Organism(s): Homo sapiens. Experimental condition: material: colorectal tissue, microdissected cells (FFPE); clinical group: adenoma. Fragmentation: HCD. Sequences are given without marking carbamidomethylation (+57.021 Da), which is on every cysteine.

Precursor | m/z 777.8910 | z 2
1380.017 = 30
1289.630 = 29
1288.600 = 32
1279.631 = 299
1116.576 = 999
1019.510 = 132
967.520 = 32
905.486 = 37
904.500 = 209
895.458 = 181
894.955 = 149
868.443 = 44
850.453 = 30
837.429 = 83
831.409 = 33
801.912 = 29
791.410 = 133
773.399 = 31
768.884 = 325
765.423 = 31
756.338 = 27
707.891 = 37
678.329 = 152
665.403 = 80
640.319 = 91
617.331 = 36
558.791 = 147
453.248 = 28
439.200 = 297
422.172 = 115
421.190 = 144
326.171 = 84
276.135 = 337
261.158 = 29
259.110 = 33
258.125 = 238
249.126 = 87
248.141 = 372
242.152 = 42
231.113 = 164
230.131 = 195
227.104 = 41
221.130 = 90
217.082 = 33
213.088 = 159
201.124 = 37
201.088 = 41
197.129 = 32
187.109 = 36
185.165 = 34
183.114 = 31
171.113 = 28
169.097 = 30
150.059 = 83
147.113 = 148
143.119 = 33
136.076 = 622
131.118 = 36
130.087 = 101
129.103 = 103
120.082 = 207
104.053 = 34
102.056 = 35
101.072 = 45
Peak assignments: 101.072 -> a1+; 102.056 -> immonium E; 104.053 -> immonium M; 120.082 -> immonium F; 136.076 -> immonium Y; 150.059 -> y1+; 169.097 -> SV-H2O internal; 187.109 -> SV internal; 213.088 -> PD internal; 248.141 -> a2+; 249.126 -> y2+; 258.125 -> b2-H2O+; 259.110 -> b2-NH3+; 276.135 -> b2+; 326.171 -> PDL internal; 421.190 -> b3-H2O+; 422.172 -> b3-NH3+; 439.200 -> b3+; 558.791 -> y10++; 640.319 -> y11++; 678.329 -> y6+; 768.884 -> precursor-H2O++; 773.399 -> y7-H2O+; 791.410 -> y7+; 904.500 -> y8+; 1019.510 -> y9+; 1116.576 -> y10+; 1279.631 -> y11+; 1289.630 -> b11-NH3+
Plausible peptides:
1. QFYPDLIREGSVM - 0.99
Elemental formula: C70H107N17O21S
Calculated mass: 1553.7548 Da
Precursor mass error: +8.1 ppm
Share of listed intensity explained: 72%
Cleavages seen: 8 of 12
Order taken from the database: Q1-F2, R8-S11